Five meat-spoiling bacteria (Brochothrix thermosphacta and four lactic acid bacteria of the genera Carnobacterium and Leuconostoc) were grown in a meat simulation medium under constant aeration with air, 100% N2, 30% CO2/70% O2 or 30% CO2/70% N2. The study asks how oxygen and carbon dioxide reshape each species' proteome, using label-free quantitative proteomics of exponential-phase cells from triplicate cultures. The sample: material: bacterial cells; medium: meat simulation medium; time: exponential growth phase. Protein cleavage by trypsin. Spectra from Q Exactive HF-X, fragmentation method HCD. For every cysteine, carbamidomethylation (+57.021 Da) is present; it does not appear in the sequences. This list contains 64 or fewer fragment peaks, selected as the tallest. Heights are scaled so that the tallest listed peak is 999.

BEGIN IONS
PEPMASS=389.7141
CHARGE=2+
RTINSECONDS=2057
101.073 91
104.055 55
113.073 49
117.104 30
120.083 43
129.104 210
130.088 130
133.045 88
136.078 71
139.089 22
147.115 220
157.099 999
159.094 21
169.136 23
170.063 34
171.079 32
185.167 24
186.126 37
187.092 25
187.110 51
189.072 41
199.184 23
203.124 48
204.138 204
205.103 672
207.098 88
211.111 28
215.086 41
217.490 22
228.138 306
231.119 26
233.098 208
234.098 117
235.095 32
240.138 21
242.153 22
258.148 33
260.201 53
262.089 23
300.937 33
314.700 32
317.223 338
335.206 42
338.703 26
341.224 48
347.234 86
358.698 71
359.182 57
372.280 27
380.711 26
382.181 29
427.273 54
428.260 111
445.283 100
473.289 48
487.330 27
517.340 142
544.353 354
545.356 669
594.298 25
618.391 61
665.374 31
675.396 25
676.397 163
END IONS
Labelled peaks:
| m/z | ion |
|---|---|
| 129.104 | y1-H2O+ |
| 130.088 | y1-NH3+ |
| 133.045 | a1+ |
| 147.115 | y1+ |
| 260.201 | y2+ |
| 262.089 | b2+ |
| 347.234 | y3+ |
| 380.711 | precursor-H2O++ |
| 517.340 | y5+ |
| 618.391 | y6+ |
What it could be:
#1 CTGISLK (probable)
PTMs: only the fixed ones | Calculated mass: 777.4055 Da | Share of listed intensity explained: 15% | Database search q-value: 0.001 | Source protein: Choloylglycine hydrolase family protein (RAK27_09090, A0AAW9K201) | Location: 2-8 | Protein's organism: Carnobacterium maltaromaticum | Observed mass: 777.414 Da | Order not shown by the fragments: G3-I4